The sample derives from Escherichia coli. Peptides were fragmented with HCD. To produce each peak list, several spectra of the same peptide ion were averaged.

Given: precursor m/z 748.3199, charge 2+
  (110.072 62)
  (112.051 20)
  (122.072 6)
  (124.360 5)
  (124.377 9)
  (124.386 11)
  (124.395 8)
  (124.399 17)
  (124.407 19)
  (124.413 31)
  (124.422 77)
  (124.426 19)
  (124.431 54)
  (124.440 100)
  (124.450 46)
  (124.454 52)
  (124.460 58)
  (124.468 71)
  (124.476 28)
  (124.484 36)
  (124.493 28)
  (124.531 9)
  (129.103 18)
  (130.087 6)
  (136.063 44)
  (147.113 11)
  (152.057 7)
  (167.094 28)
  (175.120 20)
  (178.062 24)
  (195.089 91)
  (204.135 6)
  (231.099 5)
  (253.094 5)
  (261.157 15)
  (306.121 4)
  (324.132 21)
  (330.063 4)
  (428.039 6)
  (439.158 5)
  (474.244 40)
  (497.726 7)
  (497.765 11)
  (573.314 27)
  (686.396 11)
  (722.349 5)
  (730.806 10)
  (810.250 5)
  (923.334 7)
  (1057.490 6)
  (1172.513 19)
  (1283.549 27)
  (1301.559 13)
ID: GHEDY(+79.97)QIVGNQR, probability 99%
Modifications: phosphorylation on Y5; Monoisotopic mass: 1494.6253 Da; Bonds covered: 7 of 11; Protein: UDP-N-acetylmuramoyl-L-alanyl-D-glutamate--2,6-diaminopimelate ligase (murE, P22188); Residues: 467-478
Peak labels:
  (110.072 62) [imm H]
  (112.051 20) [n/a]
  (122.072 6) [n/a]
  (124.360 5) [n/a]
  (124.377 9) [n/a]
  (124.386 11) [n/a]
  (124.395 8) [n/a]
  (124.399 17) [n/a]
  (124.407 19) [n/a]
  (124.413 31) [n/a]
  (124.422 77) [n/a]
  (124.426 19) [n/a]
  (124.431 54) [n/a]
  (124.440 100) [n/a]
  (124.450 46) [n/a]
  (124.454 52) [n/a]
  (124.460 58) [n/a]
  (124.468 71) [n/a]
  (124.476 28) [n/a]
  (124.484 36) [n/a]
  (124.493 28) [n/a]
  (124.531 9) [n/a]
  (129.103 18) [n/a]
  (130.087 6) [n/a]
  (136.063 44) [n/a]
  (147.113 11) [n/a]
  (152.057 7) [n/a]
  (167.094 28) [a2]
  (175.120 20) [y1]
  (178.062 24) [n/a]
  (195.089 91) [b2]
  (204.135 6) [n/a]
  (231.099 5) [n/a]
  (253.094 5) [n/a]
  (261.157 15) [n/a]
  (306.121 4) [b3-H2O]
  (324.132 21) [b3]
  (330.063 4) [n/a]
  (428.039 6) [n/a]
  (439.158 5) [b4]
  (474.244 40) [y4]
  (497.726 7) [n/a]
  (497.765 11) [n/a]
  (573.314 27) [y5]
  (686.396 11) [y6]
  (722.349 5) [n/a]
  (730.806 10) [n/a]
  (810.250 5) [b6]
  (923.334 7) [b7]
  (1057.490 6) [y8]
  (1172.513 19) [y9]
  (1283.549 27) [y10-H2O]
  (1301.559 13) [y10]